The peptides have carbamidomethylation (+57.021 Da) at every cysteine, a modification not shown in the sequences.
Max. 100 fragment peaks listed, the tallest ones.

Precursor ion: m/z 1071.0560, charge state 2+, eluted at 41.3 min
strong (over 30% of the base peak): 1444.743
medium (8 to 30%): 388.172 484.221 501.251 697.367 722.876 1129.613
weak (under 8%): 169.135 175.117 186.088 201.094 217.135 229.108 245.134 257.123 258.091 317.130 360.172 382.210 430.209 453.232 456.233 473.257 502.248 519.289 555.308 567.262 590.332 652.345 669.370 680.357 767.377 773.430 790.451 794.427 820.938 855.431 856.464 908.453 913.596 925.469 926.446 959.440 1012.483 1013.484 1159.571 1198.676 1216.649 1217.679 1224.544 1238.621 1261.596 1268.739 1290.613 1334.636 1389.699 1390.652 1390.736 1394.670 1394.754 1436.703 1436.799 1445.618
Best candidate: IMANAPVPMSPLESLASSAVR
Certainty: high
Other possibilities: n/a
Modified residues: none | Mass error: -2.1 ppm | Share of listed intensity explained: 71% | Backbone bonds with an ion: 11 of 20 | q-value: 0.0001 | Neutral mass: 2140.097 Da | Stretches of unproven order: I1-M2, A3-N4, P6-V7, P11-E13, S14-L15, S17-V20
Explained peaks: 175.117 is y1; 519.289 is y5; 590.332 is y6; 790.451 is y8; 1129.613 is y11; 1216.649 is y12; 1444.743 is y14; 722.876 is y14(2+); 820.938 is y16(2+); 856.464 is y17(2+); 245.134 is b2; 430.209 is b4; 501.251 is b5; 697.367 is b7; 794.427 is b8; 925.469 is b9; 1012.483 is b10; 773.430 is y8-NH3; 484.221 is b5-NH3; 680.357 is b7-NH3; 908.453 is b9-NH3; 1334.636 is b13-NH3; 217.135 is a2; 473.257 is a5; 186.088 is internal AN; 257.123 is internal ANA; 317.130 is internal MAN; 382.210 is internal NAPV

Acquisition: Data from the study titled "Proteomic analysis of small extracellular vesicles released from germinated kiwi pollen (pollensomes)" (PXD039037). Species of origin: Actinidia chinensis. The digesting enzyme was trypsin. The mass spectrometer used for acquisition was TripleTOF 6600.